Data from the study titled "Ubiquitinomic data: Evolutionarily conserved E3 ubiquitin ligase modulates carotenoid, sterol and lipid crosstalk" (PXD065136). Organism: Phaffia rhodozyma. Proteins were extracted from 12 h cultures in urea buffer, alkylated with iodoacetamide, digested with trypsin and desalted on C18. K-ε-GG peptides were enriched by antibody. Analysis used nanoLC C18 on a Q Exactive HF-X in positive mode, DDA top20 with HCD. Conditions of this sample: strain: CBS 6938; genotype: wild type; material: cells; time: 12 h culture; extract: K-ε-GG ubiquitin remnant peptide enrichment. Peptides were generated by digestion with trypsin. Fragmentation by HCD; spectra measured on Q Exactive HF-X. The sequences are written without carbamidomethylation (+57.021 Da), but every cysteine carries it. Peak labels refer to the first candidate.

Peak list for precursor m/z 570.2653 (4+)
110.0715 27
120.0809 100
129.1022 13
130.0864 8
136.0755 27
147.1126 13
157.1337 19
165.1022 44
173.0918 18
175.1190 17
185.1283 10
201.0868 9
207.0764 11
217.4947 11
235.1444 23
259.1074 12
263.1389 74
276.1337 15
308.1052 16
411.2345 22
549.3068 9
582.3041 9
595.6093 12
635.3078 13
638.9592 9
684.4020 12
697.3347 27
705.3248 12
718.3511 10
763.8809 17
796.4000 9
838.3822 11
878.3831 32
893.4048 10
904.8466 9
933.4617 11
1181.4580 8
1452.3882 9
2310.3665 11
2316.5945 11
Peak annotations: y1 175.1190; y4 582.3041; y5 697.3347; y6 796.4000; y7 933.4617; y10++ 635.3078; b2 276.1337; y14-NH3++ 893.4048; b2-NH3 259.1074; Imm-H 110.0715; Imm-F 120.0809; Imm-Y 136.0755
Proposed peptides:
* FQAEQEEFHAQHVDLYMR 0.90
Formula: C101H144N28O31S | Theoretical neutral mass: 2277.0273 Da | Share of listed intensity explained: 37% | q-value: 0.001 | Species: Phaffia rhodozyma | Measured neutral mass: 2277.032 Da